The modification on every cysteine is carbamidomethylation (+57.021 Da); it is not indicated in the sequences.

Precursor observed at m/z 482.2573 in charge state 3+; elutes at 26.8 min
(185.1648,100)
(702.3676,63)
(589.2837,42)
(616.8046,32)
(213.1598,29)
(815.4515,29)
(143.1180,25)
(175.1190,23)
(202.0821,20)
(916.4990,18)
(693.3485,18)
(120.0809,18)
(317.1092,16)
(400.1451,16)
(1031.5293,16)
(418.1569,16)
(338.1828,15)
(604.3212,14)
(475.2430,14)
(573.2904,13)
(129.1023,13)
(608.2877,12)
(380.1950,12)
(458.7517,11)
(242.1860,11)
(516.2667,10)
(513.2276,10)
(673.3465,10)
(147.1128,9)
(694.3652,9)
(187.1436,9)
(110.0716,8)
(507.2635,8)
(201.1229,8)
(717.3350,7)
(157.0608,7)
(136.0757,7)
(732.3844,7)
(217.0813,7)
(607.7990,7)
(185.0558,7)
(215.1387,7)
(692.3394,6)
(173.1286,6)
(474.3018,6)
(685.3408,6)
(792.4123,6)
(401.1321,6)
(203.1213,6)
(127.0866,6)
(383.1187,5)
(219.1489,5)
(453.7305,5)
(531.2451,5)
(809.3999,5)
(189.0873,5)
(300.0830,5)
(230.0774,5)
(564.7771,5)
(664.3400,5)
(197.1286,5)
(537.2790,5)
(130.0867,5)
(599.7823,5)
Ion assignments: immonium H 110.07; immonium Y 136.08; LS-CO internal 173.13; y1 175.12; a2 185.16; TI-CO internal 187.14; DT-CO internal 189.09; TI-H2O internal 197.13; LS internal 201.12; SN internal 202.08; b2 213.16; TI internal 215.14; DT internal 217.08; ND internal 230.08; SND internal 317.11; y2 338.18; SNDT internal 418.16; y7++ 458.75; y3 475.24; y8-H2O++ 507.26; y8++ 516.27; y9-NH3++ 564.78; y9++ 573.29; y4 589.28; y10-H2O++ 607.80; y10-NH3++ 608.29; y10++ 616.80; y11-H2O++ 664.34; y11++ 673.35; y5-NH3 685.34; y5 702.37; y6 815.45; y7 916.50; y8 1031.53
Proposed peptides:
1. VLSNDTIINHYR	0.99
Precursor mass error: +2.1 ppm | Backbone bonds with an ion: 11 of 11 | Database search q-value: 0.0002 | Measured neutral mass: 1443.750 Da | Stretches of unproven order: none

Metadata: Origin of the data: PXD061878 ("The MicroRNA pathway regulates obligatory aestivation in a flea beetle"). Species: Psylliodes chrysocephalus. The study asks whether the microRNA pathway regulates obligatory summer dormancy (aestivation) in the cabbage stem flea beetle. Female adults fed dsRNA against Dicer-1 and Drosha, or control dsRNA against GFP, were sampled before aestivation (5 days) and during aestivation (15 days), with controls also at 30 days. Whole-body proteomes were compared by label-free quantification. Sample conditions: material: whole body, adult females (pool of 4). Protein cleavage by trypsin. The spectra come from Q Exactive, and fragmentation was by HCD.